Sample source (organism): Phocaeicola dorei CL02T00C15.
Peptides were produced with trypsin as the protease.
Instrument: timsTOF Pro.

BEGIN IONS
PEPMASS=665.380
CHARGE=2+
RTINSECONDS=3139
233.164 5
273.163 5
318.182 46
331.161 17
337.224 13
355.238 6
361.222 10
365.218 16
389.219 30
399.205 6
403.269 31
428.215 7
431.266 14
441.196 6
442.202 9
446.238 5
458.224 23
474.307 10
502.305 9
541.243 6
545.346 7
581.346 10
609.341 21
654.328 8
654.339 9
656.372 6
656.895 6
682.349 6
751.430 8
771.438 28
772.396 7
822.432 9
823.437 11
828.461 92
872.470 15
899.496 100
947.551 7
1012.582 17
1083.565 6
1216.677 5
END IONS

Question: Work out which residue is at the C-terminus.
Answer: Lysine, written K.

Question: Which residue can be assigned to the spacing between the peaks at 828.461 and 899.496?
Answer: The match is alanine (A): gap 71.035, residue mass 71.037.

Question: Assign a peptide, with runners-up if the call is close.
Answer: {"IGFIAGPEWIVK": "99%"}

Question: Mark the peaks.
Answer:
ion	m/z
b3	318.18
internal GFIA	389.22
a4	403.27
b4	431.27
a5	474.31
b5	502.31
y4	545.35
b7	656.37
y6	771.44
y7	828.46
y8	899.50
y9	1012.58
y11	1216.68

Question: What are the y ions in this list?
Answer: y4, y6, y7, y8, y9 and y11.

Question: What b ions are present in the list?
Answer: b3, b4, b5 and b7.

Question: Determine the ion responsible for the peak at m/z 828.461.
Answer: m/z 828.461 corresponds to y7, i.e. the last 7 residues (GPEWIVK), charge 1+.

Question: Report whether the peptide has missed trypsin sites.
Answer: No, none.